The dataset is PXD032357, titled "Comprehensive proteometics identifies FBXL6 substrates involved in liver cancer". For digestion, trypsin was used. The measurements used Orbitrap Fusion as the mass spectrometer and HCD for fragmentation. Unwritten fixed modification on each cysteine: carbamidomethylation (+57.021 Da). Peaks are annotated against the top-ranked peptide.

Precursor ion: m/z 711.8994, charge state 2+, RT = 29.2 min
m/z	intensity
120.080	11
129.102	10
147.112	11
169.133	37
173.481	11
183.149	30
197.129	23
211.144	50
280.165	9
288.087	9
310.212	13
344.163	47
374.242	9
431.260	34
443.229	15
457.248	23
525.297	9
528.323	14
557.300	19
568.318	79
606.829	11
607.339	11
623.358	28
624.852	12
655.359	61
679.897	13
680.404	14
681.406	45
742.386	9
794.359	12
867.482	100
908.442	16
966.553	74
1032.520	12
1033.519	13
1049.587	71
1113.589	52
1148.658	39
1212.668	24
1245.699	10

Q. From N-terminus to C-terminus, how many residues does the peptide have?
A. Its length is 13 residues.

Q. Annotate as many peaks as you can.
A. 867.482: y8 | 568.318: y6 | 966.553: y9 | 1049.587: y10-64 | 655.359: y12^2 | 1113.589: y10 | 211.144: b2 | 344.163: int(PVM[Oxidation]) | 681.406: y7 | 1148.658: y11-64 | 169.133: int(PV-28) | 431.260: y5 | 183.149: a2 | 623.358: y12-64^2 | 1212.668: y11 | 457.248: b4 | 197.129: int(PV) | 557.300: y10^2 | 443.229: int(PVM[Oxidation]V) | 680.404: parent-64^2 iso1 | 310.212: b3 | 679.897: parent-64^2 | 606.829: y11^2 | 147.112: y1 | 129.102: y1-18 | 374.242: y4 | 525.297: y10-64^2 | 742.386: b6

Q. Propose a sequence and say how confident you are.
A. LPVM[Oxidation]VWIHGGGLK - 99%

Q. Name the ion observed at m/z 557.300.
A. For m/z 557.300, the assignment is y10^2: the last 10 residues (MVWIHGGGLK), charge 2+.